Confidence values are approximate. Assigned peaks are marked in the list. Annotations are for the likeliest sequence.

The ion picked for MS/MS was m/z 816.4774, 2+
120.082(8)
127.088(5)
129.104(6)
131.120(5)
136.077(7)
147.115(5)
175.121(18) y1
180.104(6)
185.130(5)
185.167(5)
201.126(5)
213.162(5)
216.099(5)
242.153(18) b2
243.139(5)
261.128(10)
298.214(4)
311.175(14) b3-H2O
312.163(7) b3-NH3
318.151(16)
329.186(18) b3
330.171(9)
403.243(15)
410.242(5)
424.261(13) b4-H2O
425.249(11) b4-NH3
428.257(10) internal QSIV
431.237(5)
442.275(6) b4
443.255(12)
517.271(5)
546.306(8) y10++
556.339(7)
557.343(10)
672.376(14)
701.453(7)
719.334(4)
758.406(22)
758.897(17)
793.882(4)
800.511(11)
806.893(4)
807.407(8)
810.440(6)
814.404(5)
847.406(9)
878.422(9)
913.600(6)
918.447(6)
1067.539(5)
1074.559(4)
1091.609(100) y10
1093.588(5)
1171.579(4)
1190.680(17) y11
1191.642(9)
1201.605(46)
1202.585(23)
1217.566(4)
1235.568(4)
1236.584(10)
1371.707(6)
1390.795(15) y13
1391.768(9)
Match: IQSIVPALEIANAHR (90%)
Modifications: none
Chemical formula: C72H122N22O21
Explained intensity: 37%
Bond coverage: 5 of 14
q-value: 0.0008
Taxon: Homo sapiens
Measured neutral mass: 1630.940 Da
Peptide ends: one end was not made by the enzyme
Order not fixed by the main ion series: I1-Q2, P6-H14

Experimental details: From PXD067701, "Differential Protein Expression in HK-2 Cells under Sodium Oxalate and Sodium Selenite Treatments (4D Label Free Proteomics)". Organism: Homo sapiens. Sample details: strain: HK-2; material: cells. The peptides result from digestion with trypsin. The instrument was Q Exactive, and the fragmentation method was HCD.